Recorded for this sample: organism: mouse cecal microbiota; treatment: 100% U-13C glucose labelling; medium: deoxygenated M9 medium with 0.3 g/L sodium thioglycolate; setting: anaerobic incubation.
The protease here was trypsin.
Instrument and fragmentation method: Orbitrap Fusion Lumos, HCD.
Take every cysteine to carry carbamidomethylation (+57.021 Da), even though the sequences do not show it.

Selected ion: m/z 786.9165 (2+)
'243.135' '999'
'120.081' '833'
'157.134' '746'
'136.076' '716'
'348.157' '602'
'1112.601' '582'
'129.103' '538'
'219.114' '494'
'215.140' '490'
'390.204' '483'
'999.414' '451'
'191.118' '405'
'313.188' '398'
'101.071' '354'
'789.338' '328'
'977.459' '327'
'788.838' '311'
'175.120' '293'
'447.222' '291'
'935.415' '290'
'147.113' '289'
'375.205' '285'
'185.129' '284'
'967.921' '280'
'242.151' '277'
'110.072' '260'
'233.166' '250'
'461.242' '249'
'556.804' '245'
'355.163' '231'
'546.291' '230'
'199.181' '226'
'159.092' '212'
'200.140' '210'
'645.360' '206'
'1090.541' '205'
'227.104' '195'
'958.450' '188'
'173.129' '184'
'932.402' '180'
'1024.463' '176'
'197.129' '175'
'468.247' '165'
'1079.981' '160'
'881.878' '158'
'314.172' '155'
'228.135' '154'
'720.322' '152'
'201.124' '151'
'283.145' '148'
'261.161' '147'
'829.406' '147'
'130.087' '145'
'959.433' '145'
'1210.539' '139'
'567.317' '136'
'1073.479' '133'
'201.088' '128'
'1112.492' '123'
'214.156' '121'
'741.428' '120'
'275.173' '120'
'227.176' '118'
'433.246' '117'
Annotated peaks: no ion series assigned
Hits: unknown
Measured neutral mass: 1571.818 Da